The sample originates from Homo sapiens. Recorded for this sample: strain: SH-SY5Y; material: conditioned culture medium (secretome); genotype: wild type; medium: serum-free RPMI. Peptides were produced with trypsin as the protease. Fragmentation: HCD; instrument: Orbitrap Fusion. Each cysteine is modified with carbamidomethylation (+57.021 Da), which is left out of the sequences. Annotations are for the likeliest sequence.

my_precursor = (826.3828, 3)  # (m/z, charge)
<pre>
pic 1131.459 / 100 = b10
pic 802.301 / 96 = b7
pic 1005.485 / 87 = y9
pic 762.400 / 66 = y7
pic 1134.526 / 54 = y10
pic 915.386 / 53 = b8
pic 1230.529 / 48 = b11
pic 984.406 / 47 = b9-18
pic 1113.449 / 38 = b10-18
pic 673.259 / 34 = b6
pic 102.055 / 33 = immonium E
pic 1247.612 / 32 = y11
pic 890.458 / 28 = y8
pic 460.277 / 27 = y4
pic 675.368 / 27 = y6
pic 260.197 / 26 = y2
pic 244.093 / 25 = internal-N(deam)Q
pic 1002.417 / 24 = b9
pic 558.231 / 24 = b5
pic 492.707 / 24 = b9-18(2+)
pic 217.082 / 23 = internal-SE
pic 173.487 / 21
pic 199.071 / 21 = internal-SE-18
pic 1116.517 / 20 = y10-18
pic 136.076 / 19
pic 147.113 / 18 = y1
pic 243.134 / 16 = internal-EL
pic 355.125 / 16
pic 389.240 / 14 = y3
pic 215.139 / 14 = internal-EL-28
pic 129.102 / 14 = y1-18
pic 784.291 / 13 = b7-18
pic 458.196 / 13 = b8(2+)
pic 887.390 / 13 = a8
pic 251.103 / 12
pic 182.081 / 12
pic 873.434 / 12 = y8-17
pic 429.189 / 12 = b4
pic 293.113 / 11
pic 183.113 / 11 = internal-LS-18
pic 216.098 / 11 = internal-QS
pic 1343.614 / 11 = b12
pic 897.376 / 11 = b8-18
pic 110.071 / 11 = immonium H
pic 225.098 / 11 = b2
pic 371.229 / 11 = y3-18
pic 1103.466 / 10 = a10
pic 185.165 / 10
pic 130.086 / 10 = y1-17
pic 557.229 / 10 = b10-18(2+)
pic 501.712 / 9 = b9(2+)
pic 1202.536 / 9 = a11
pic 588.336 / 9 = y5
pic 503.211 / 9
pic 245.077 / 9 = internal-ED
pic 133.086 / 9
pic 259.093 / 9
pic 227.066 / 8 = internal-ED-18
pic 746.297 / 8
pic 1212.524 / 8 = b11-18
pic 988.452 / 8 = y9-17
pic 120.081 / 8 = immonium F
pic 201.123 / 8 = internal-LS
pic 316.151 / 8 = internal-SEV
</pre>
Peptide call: HSGFEDELSEVLEN(deam)QSSQAELK, high, 98%
Modified residues: deamidation on N14; Precursor error: +1.0 ppm; Intensity explained: 90%; Backbone bonds with an ion: 19 of 21; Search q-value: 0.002; Protein: Chromogranin-A (CHGA, P10645); Position in protein: 97-118; Measured neutral mass: 2476.127 Da; Order taken from the database: H1-S2, G3-F4